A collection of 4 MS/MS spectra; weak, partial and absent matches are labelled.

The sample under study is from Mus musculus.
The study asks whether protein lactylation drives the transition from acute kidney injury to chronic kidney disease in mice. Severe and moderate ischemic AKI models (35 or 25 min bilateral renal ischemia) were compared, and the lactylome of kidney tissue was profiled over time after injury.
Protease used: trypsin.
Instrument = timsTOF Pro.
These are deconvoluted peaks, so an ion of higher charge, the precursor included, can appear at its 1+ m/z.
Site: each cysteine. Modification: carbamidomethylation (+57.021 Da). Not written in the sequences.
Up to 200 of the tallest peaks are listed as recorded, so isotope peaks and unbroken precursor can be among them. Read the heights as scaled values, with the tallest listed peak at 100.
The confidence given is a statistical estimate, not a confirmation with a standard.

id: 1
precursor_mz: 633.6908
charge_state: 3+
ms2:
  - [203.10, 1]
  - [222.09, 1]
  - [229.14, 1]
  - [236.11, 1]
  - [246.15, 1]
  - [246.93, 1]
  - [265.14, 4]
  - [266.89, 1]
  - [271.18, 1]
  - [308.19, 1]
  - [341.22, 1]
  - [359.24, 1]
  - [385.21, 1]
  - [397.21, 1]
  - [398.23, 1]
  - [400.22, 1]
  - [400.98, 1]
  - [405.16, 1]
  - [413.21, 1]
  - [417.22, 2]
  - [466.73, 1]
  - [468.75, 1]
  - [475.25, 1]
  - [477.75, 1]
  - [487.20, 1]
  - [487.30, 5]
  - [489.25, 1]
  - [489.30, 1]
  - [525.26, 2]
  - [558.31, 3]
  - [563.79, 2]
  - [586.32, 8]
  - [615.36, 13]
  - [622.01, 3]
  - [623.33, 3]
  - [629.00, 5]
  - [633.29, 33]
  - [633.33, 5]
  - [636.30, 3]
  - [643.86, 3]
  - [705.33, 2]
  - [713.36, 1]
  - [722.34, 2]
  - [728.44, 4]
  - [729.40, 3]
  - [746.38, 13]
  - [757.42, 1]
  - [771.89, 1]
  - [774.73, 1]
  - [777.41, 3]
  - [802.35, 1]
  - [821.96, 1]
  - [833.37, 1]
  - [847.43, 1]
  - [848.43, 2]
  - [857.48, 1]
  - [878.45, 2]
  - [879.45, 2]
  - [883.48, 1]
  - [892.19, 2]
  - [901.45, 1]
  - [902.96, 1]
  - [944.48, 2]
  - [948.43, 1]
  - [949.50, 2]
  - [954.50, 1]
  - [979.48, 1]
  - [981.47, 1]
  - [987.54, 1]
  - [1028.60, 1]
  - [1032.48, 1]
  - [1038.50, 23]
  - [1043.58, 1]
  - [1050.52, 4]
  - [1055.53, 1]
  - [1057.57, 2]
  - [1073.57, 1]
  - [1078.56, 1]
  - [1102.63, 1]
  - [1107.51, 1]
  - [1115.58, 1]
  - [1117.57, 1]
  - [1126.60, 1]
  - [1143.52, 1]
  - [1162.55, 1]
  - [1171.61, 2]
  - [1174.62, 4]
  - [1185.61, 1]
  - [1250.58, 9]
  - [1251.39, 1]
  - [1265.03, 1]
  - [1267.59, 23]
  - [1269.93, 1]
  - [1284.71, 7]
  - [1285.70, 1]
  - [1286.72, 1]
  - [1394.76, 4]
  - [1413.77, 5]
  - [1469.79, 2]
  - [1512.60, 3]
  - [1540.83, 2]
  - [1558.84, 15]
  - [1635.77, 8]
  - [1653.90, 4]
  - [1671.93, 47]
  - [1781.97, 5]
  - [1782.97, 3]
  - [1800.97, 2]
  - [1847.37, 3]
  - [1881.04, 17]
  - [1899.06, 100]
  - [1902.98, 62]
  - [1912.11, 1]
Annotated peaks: y3 at 359.24 | y5 at 487.30 | y6 at 615.36 | y6^2+ at 308.19 | y7 at 728.44 | y8 at 857.48 | y10 at 1115.58 | y12^2+ at 729.40 | y13 at 1558.84 | y14 at 1671.93 | b3 at 341.22 | b9 at 1171.61 | b9^2+ at 586.32 | b10 at 1284.71 | b12 at 1469.79 | b13 at 1540.83 | b14 at 1653.90 | y15-H2O at 1781.97 | b11-H2O at 1394.76 | precursor at 1899.06 | y15-H2O isotope at 1782.97
Proposed sequence: VQLTK(+86.04)KEEELQGALAR
Match confidence: 50%
Lower-ranked matches: VQLTKK(+86.04)EEELQGALAR (40%)
The peaks do not settle the modification site.
Source protein: Myosin-10 (Myh10, Q61879)

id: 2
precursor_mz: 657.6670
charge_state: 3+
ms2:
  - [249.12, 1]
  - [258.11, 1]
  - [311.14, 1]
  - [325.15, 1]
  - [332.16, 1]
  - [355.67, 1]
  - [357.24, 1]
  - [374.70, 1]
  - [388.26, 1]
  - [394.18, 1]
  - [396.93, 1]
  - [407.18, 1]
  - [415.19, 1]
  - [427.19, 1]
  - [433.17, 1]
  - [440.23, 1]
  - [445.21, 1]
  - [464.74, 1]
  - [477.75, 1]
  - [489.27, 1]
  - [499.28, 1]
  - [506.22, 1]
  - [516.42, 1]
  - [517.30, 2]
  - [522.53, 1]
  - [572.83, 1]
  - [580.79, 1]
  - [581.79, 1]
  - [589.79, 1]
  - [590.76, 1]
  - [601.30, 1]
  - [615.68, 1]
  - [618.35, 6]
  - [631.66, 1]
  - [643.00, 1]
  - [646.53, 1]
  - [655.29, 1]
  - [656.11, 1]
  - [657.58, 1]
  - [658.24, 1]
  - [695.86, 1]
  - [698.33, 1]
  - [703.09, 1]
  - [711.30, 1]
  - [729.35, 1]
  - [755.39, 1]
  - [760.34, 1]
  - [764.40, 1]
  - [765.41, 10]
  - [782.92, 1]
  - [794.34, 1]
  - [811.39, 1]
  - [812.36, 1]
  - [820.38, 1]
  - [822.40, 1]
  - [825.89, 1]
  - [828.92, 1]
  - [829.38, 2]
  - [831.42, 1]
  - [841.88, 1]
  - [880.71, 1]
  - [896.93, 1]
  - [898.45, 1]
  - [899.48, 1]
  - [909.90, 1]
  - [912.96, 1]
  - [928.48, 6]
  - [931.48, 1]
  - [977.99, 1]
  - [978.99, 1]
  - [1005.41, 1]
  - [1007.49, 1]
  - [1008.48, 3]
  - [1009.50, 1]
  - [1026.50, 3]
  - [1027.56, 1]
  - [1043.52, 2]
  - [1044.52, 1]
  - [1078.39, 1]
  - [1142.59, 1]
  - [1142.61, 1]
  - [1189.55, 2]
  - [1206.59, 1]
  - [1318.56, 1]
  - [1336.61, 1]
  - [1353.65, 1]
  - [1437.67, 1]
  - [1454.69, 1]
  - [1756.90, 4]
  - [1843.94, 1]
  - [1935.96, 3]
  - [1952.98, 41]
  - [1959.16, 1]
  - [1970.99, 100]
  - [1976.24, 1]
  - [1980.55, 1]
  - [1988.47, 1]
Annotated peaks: y4 at 388.26 | y5 at 517.30 | y6 at 618.35 | y7 at 765.41 | y8 at 928.48 | y8^2+ at 464.74 | y9 at 1142.61 | y11^2+ at 695.86 | y12^2+ at 764.40 | y13^2+ at 828.92 | b7 at 829.38 | b7^2+ at 415.19 | b8 at 1043.52 | b9 at 1206.59 | b10 at 1353.65 | b11 at 1454.69 | y5-H2O at 499.28 | y7-NH3^2+ at 374.70 | y12-H2O^2+ at 755.39 | y15-H2O^2+ at 912.96 | b4-NH3 at 427.19 | b6-NH3 at 711.30 | b6-H2O^2+ at 355.67 | b7-H2O at 811.39 | b7-NH3 at 812.36 | b8-NH3 at 1026.50 | b9-NH3 at 1189.55 | b10-NH3 at 1336.61 | b11-NH3 at 1437.67 | precursor at 1970.99 | b8 isotope at 1044.52
Proposed sequence: QSVEHFTK(+86.04)YFTEAGLK
Match confidence: 40%
Lower-ranked matches: nothing close

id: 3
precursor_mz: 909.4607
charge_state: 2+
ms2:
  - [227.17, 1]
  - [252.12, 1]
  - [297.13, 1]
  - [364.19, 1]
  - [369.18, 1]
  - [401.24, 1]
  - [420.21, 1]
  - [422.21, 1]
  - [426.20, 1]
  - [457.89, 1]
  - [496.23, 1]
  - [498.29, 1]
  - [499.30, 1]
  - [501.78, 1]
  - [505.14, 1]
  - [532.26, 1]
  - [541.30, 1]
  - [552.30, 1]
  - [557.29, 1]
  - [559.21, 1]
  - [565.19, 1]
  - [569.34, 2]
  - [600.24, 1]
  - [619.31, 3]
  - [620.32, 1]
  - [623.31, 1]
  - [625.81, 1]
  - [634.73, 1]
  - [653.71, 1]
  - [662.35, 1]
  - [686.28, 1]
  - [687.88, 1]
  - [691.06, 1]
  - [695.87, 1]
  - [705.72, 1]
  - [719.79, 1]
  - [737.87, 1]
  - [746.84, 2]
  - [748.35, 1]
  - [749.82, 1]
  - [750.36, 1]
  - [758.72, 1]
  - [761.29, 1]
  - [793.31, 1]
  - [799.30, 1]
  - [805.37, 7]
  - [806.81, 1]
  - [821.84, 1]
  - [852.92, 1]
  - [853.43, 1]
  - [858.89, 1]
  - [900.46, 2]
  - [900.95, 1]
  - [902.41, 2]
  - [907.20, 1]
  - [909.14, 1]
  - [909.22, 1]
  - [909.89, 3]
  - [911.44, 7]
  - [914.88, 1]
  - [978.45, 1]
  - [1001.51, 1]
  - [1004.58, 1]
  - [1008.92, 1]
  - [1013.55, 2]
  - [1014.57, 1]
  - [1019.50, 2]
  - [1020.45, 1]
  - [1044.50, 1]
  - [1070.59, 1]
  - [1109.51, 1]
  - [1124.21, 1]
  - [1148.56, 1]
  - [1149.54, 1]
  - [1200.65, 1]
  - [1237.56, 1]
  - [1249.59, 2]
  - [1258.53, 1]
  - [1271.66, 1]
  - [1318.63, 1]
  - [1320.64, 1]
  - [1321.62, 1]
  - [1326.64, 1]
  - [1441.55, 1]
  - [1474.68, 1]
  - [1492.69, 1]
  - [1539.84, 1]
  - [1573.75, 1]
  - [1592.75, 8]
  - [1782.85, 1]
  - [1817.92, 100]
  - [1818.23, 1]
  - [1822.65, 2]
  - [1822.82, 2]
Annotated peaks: y4 at 420.21 | y6 at 619.31 | y7 at 748.35 | y8 at 805.37 | y9 at 1019.50 | y10 at 1148.56 | y11 at 1249.59 | y12 at 1320.64 | y14 at 1492.69 | y14^2+ at 746.84 | y16^2+ at 852.92 | b2 at 227.17 | b5 at 498.29 | b6 at 569.34 | b9 at 1013.55 | b10 at 1070.59 | y9-H2O at 1001.51 | y14-H2O at 1474.68 | y15-H2O at 1573.75 | precursor-H2O^2+ at 900.46 | precursor-NH3^2+ at 900.95 | precursor at 1817.92
Proposed sequence: IIVGDATEK(+86.04)GEAQDASK
Match confidence: 40%
Lower-ranked matches: nothing close

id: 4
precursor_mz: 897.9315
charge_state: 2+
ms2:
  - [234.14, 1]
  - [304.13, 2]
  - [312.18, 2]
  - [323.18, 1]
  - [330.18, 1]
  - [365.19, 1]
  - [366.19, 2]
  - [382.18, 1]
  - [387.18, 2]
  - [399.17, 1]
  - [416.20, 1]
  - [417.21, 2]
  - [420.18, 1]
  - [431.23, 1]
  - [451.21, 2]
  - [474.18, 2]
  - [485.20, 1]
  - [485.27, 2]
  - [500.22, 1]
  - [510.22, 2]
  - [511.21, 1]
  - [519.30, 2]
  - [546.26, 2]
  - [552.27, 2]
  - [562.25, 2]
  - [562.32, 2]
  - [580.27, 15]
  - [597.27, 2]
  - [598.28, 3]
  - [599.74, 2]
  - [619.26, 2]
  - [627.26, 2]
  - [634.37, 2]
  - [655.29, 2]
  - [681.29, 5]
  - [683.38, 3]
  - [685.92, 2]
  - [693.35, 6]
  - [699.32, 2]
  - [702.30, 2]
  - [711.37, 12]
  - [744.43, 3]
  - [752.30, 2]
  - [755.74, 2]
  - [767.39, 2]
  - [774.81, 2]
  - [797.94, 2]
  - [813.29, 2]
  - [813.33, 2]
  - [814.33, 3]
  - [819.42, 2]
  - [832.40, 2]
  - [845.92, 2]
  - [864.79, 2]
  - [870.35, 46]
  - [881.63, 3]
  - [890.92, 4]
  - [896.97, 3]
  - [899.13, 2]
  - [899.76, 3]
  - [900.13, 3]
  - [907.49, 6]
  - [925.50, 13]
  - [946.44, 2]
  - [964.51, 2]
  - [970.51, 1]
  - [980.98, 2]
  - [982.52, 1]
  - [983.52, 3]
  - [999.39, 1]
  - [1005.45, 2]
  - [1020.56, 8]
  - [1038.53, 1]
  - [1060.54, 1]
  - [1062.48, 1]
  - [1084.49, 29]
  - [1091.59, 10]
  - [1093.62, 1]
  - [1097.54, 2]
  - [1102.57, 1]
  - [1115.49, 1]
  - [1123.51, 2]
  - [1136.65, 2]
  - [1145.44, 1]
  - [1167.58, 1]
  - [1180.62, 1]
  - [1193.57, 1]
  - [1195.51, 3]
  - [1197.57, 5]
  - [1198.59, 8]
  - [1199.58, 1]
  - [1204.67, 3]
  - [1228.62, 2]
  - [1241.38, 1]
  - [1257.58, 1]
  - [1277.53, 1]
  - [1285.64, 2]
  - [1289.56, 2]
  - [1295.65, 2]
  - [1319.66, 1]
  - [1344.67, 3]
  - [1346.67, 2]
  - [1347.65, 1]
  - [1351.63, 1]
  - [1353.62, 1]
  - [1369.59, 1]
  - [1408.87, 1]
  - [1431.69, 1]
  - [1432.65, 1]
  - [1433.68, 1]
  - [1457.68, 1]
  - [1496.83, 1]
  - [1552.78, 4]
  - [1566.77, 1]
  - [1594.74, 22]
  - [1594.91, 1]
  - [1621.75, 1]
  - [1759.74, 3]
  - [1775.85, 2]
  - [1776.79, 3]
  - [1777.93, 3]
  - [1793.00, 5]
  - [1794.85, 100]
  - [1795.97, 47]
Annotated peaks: y4 at 510.22 | y5 at 597.27 | y7 at 813.33 | y8 at 870.35 | y9 at 1084.49 | y10 at 1197.57 | y11 at 1344.67 | y12 at 1431.69 | y13 at 1594.74 | b4 at 451.21 | b5 at 598.28 | b6 at 711.37 | b7 at 925.50 | b8 at 982.52 | b9 at 1097.54 | b10 at 1198.59 | b11 at 1285.64 | b13 at 1457.68 | y6-NH3 at 681.29 | y14-NH3^2+ at 845.92 | b5-H2O at 580.27 | b6-H2O at 693.35 | b7-H2O at 907.49 | b8-H2O at 964.51 | precursor at 1794.85 | int K(+86.04)GD at 387.18 | int SFIK(+86.04) at 562.32
Proposed sequence: SLYSFIK(+86.04)GDTSGDYR
Match confidence: 90%
Lower-ranked matches: nothing close
Cleavages seen: 11 of 14
Source protein: Annexin A4 (Anxa4, P97429)
Order taken from the database: S1-L2, G12-D13, Y14-R15